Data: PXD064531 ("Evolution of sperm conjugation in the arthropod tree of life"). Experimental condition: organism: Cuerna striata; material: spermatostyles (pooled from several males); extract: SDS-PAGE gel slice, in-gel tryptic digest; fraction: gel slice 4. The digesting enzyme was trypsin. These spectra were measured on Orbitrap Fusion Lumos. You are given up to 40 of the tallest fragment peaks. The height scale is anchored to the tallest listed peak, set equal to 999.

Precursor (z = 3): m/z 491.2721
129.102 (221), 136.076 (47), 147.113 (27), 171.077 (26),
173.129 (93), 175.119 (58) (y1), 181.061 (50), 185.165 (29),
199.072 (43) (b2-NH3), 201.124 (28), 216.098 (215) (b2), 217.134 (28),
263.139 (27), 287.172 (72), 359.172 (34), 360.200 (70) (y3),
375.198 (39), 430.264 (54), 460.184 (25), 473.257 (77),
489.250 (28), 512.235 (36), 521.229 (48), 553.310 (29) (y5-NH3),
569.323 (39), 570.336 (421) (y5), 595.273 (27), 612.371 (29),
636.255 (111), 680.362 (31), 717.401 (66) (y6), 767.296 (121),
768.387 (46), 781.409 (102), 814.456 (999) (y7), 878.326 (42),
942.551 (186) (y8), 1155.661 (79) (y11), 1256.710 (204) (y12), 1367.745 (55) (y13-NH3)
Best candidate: SQTGGVKPFPIQGR
P(correct): 99%
Mods: none
Molecular formula: C65H106N20O19
Calculated mass: 1470.7943 Da
Mass error: +0.1 ppm
Explained intensity: 61%
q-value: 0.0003
Precursor neutral mass: 1470.794 Da
Termini: one end was not made by the enzyme